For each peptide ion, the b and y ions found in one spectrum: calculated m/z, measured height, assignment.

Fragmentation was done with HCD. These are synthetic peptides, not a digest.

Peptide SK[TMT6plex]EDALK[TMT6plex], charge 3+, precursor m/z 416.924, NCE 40
245.1835 2 y(2)^2+
376.2757 100 y(1)
445.2972 43 b(2)
489.3598 41 y(2)
560.3969 11 y(3)
574.3398 11 b(3)
675.4238 4 y(4)
689.3668 27 b(4)
760.4039 2 b(5)

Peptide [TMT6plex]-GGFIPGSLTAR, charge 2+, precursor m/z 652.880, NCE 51
175.1190 49 y(1)
246.1561 10 y(2)
287.1917 16 b(1)
344.2131 56 b(2)
347.2037 5 y(3)
460.2878 2 y(4)
481.2769 1 y(9)^2+
491.2816 100 b(3)
547.3198 1 y(5)
604.3656 41 b(4)
701.3940 8 y(7)
758.4398 7 b(6)
845.4719 3 b(7)

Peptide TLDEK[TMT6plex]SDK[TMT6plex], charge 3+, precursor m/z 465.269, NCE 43
215.1390 19 b(2)
330.1660 8 b(3)
376.2757 86 y(1)
468.2999 39 y(4)^2+
491.3027 14 y(2)
532.8212 50 y(5)^2+
578.3347 50 y(3)
590.3347 100 y(6)^2+

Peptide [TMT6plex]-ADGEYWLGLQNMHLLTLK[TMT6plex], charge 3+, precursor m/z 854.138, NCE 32
376.2757 60 y(1)
416.2343 20 b(2)
477.3209 40 y(6)^2+
489.3598 40 y(2)
590.4075 80 y(3)
703.4915 100 y(4)
765.3616 20 b(5)
816.5756 60 y(5)
872.9194 60 b(13)^2+
929.4614 40 b(14)^2+
951.4410 40 b(6)
953.6345 40 y(6)
986.0034 20 b(15)^2+
1064.5250 40 b(7)
1121.5465 40 b(8)
1234.6306 20 b(9)
1607.7726 20 b(12)

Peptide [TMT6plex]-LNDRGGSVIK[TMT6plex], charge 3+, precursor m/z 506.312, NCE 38
245.1835 2 y(2)^2+
343.2543 11 b(1)
364.7163 20 b(4)^2+
376.2757 100 y(1)
393.2270 2 b(5)^2+
421.7377 4 b(6)^2+
457.2972 9 b(2)
465.2538 7 b(7)^2+
473.3058 58 y(7)^2+
489.3598 75 y(2)
514.7880 11 b(8)^2+
530.8193 5 y(8)^2+
571.3300 15 b(9)^2+
572.3242 42 b(3)
587.8407 9 y(9)^2+
588.4282 16 y(3)
675.4603 7 y(4)
732.4817 7 y(5)
789.5032 20 y(6)
1028.5686 4 b(8)

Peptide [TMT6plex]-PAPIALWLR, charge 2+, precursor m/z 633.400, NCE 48
175.1190 100 y(1)
288.2030 15 y(2)
327.2230 7 b(1)
398.2601 80 b(2)
474.2823 10 y(3)
495.3128 8 b(3)
587.3664 4 y(4)
608.3969 35 b(4)
658.4035 7 y(5)
679.4340 54 b(5)
771.4875 2 y(6)
792.5181 16 b(6)
868.5403 13 y(7)
939.5775 4 y(8)

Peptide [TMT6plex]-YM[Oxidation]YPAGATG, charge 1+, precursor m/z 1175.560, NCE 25
393.2336 22 b(1)
473.2354 29 y(6)
540.2689 39 b(2)
636.2988 15 y(7)
703.3323 100 b(3)
783.3342 8 y(8)
800.3850 6 b(4)
871.4221 19 b(5)
928.4436 15 b(6)
999.4807 36 b(7)
1100.5284 21 b(8)